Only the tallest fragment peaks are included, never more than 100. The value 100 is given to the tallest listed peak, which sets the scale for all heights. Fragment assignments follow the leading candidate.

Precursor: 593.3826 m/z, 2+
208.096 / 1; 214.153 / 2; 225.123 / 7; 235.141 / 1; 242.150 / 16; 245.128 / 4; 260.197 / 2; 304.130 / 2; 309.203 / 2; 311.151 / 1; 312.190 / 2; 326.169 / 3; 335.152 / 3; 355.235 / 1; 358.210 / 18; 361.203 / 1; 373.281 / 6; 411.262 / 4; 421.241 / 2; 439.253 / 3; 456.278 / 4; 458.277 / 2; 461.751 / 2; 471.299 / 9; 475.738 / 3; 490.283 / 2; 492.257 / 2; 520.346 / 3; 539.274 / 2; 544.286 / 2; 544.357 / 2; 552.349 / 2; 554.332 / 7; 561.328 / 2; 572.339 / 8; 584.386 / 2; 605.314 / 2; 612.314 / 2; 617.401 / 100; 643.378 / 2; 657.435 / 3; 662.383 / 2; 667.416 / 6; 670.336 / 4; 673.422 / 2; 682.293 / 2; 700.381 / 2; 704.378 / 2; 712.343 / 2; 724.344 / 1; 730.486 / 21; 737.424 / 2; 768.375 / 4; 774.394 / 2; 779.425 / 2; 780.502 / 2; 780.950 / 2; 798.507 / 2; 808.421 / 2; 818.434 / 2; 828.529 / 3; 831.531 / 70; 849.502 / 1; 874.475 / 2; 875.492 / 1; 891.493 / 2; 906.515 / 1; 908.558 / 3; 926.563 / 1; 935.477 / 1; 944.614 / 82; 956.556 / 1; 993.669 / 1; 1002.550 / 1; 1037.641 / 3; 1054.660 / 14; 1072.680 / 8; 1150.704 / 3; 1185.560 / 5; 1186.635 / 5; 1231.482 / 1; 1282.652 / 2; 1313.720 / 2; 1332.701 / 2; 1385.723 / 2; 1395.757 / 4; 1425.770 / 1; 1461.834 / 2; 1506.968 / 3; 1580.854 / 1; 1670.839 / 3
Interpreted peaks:
mz,ion
260.197,y2
373.281,y3
520.346,y4
617.401,y5
309.203,y5++
730.486,y6
831.531,y7
944.614,y8
1072.680,y9
242.150,b2
355.235,b3
456.278,b4
926.563,b8
1054.660,y9-H2O
225.123,b2-NH3
439.253,b4-NH3
552.349,b5-NH3
908.558,b8-H2O
214.153,a2
584.386,parent-H2O++
245.128,internal PF
312.190,internal TIP
358.210,internal IPF
471.299,internal IPFL
Candidate: LQITIPFLLK, high, 99%
Mods: none
Calculated mass: 1184.7533 Da
Cleavages seen: 8 of 9
Protein: Protein Niban 2 (Niban2, Q8R1F1)
Protein positions: 497-506
Measured neutral mass: 1184.751 Da

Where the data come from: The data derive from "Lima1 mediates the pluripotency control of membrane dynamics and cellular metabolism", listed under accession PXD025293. Sampled organism(s): Mus musculus. Sample conditions: treatment: proximity-dependent biotinylation of Lima1 interactors; extract: anti-biotin antibody enrichment of biotinylated peptides. Peptides were generated by digestion with trypsin. Data acquired on timsTOF Pro. Fragment peaks have been charge-reduced to 1+ wherever their charge could be determined.